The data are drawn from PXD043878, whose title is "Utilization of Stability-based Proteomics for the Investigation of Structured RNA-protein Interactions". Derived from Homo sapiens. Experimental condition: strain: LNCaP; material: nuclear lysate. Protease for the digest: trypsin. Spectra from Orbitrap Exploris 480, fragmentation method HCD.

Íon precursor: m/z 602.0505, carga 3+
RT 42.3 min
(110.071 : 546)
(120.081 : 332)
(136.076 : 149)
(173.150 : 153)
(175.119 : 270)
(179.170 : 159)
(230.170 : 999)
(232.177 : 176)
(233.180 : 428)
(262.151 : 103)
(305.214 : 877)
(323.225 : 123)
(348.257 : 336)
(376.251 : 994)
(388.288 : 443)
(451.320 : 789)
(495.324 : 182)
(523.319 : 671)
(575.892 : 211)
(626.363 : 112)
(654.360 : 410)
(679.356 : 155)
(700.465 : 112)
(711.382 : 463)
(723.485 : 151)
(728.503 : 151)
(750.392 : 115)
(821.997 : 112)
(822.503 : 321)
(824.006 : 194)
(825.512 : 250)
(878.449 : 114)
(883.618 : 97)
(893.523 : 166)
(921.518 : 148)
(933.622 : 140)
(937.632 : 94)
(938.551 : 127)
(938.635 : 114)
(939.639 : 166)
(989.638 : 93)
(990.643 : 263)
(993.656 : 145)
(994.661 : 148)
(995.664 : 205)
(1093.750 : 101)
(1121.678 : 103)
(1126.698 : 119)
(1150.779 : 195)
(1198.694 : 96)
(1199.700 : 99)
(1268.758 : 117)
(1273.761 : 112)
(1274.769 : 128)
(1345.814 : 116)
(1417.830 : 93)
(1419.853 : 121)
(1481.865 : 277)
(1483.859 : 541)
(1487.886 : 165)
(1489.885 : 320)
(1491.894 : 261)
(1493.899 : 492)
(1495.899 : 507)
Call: (tmtpro)-AFMGPLK(tmtpro)K(tmtpro)
Reliability: 0.99
Precursor error: +1.9 ppm
Bonds covered: 6 of 7
Species: Homo sapiens
Measured neutral mass: 1803.130 Da
Order not fixed by the main ion series: P5-L6
Peak annotations: {"imm F": 120.081, "cleaved tag": 305.214, "a1+": 348.257, "b1+": 376.251, "y1+": 451.320, "a2+": 495.324, "b2+": 523.319, "y5++": 575.892, "a3+": 626.363, "b3+": 654.360, "int. GPLK(tmtpro)": 700.465, "b4+": 711.382, "y2+": 883.618, "a6+": 893.523, "b6+": 921.518, "y4+": 1093.750, "y5+": 1150.779}